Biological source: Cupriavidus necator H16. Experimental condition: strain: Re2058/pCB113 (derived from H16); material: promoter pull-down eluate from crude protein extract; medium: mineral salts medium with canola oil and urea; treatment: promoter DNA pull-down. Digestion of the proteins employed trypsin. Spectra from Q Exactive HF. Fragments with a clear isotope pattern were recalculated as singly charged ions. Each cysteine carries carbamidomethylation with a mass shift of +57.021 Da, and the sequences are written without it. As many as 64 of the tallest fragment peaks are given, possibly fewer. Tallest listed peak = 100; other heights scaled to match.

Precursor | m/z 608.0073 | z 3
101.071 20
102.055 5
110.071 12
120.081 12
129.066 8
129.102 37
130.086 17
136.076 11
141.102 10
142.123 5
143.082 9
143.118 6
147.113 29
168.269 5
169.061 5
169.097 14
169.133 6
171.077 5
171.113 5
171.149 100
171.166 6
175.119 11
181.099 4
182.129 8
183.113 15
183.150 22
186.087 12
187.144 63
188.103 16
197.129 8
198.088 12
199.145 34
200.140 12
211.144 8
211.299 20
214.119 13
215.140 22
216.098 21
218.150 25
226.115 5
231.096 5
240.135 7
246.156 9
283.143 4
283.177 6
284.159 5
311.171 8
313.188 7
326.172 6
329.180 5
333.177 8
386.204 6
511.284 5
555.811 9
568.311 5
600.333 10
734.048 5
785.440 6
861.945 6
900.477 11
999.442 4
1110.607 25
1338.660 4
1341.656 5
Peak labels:
mz,ion
171.149,a2
129.102,y1-H2O
199.145,b2
147.113,y1
218.150,y2
1110.607,y11
101.071,Imm-Q
130.086,y1-NH3
200.140,y2-H2O
900.477,y9
600.333,y6
555.811,y11^2
333.177,y3
311.171,internal NTL-H2O
313.188,b3
785.440,y8
326.172,internal PID
283.177,internal KGP
386.204,internal NTLG
568.311,internal PIDGKG
511.284,internal PIDGK
329.180,internal NTL
Sequences that fit: {"VVNTLGQPIDGKGPIN(+0.98)AK": "99%"}
Mods: deamidation on N16; Calculated monoisotopic mass: 1820.9996 Da; Bond coverage: 9 of 17; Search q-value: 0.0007; Taxon: Cupriavidus necator; Stretches of unproven order: T4-Q7, P8-I9, G11-K12, G13-I15